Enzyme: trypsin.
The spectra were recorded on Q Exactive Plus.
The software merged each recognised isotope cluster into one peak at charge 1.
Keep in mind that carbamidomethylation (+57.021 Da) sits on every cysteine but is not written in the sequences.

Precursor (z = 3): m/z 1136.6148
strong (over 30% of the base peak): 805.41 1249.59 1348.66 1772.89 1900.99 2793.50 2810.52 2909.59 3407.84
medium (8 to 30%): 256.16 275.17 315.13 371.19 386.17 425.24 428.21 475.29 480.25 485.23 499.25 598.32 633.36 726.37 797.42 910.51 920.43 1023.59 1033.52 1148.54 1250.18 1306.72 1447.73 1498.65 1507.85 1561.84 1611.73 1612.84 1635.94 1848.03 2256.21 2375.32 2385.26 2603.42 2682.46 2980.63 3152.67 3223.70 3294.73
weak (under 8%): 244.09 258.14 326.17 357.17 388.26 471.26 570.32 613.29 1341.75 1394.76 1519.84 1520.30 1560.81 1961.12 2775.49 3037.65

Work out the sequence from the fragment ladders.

The precursor at m/z 1136.6148 with charge 3+ has a neutral mass of 3406.823 Da.

In the y series, reading runs from the C-terminus and begins at water plus a proton (19.018):
y2 275.17: +256.15 = perhaps K + Q (order unknown)
y3 388.26: +113.09 = L/I
y4 475.29: +87.03 = S
y6 633.36: +158.07 = perhaps A + S, or G + T (order unknown)
y8 805.41: +172.05 = perhaps D + G (order unknown)
y9 920.43: +115.02 = D
y10 1033.52: +113.09 = L/I
y11 1148.54: +115.02 = D
y12 1249.59: +101.05 = T
y13 1348.66: +99.07 = V
y14 1447.73: +99.07 = V
y15 1560.81: +113.08 = L/I
y17 1772.89: +212.08 = perhaps D + P (order unknown)
y18 1900.99: +128.10 = K
y 2256.21: +355.22 = an open gap
y 2385.26: +129.05 = E
y 2682.46: +297.20 = an open gap
y 2810.52: +128.06 = Q
y 2909.59: +99.07 = V
y 2980.63: +71.04 = A
y 3037.65: +57.02 = G
y 3152.67: +115.02 = D
y 3223.70: +71.03 = A
y 3294.73: +71.03 = A
Spacing between the final y ion and MH+: 113.10 = L/I

b ladder (N-terminus first), start = proton (1.007):
b 256.16: +255.15 = perhaps R + V (order unknown)
b 371.19: +115.03 = D
b 428.21: +57.02 = G
b 499.25: +71.04 = A
b 598.32: +99.07 = V
b 797.42: +199.10 = perhaps A + Q (order unknown)
b 910.51: +113.09 = L/I
b 1023.59: +113.08 = L/I
b 1394.76: +371.17 = an open gap
b 1507.85: +113.09 = L/I
b 1635.94: +128.09 = K
b 1848.03: +212.09 = perhaps D + P (order unknown)
b 1961.12: +113.09 = L/I
b 2375.32: +414.20 = an open gap
b 2603.42: +228.10 = perhaps D + L/I, or E + V, or M + P, or N + N (order unknown)

Between the cleavages of b 797.42 and y 2682.46, by the precursor mass: 71.04 = A
Between the cleavages of b 1394.76 and y 2256.21, by the precursor mass: 242.13 = perhaps E + L/I, or K + N (order unknown)

Combined: LAADGAVQALLE<gap 242.13>LK<gap 212.09>LVVTDLD<gap 172.05><gap 158.07>SL<gap 256.15>. These steps give only the mass of each gap. Read L as L or I.

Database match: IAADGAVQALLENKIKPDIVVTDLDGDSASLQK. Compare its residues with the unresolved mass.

NK weighs 242.138, for the gap of 242.13.
PD weighs 212.080, for the gap of 212.09.
GD weighs 172.048, for the gap of 172.05.
SA weighs 158.069, for the gap of 158.07.
QK weighs 256.154, for the gap of 256.15.
Whole peptide: calculated 3406.820 Da, measured 3406.823.

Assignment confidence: near certain, 99%
Peak labels:
m/z 275.17: y2
m/z 388.26: y3
m/z 475.29: y4
m/z 633.36: y6
m/z 805.41: y8
m/z 920.43: y9
m/z 1033.52: y10
m/z 1148.54: y11
m/z 1249.59: y12
m/z 1348.66: y13
m/z 1447.73: y14
m/z 1560.81: y15
m/z 1772.89: y17
m/z 1900.99: y18
m/z 2256.21: y21
m/z 2385.26: y22
m/z 2682.46: y25
m/z 2810.52: y26
m/z 2909.59: y27
m/z 2980.63: y28
m/z 3037.65: y29
m/z 3152.67: y30
m/z 3223.70: y31
m/z 3294.73: y32
m/z 256.16: b3
m/z 371.19: b4
m/z 428.21: b5
m/z 499.25: b6
m/z 598.32: b7
m/z 797.42: b9
m/z 910.51: b10
m/z 1023.59: b11
m/z 1394.76: b14
m/z 1507.85: b15
m/z 1635.94: b16
m/z 1848.03: b18
m/z 1961.12: b19
m/z 2375.32: b23
m/z 2603.42: b25
m/z 2775.49: b27
m/z 258.14: y2-NH3
m/z 2793.50: y26-NH3
m/z 471.26: a6
m/z 570.32: a7
m/z 3407.84: parent
m/z 244.09: internal-EN
m/z 315.13: internal-AADG
m/z 326.17: internal-PDI
m/z 357.17: internal-LEN
m/z 425.24: internal-PDIV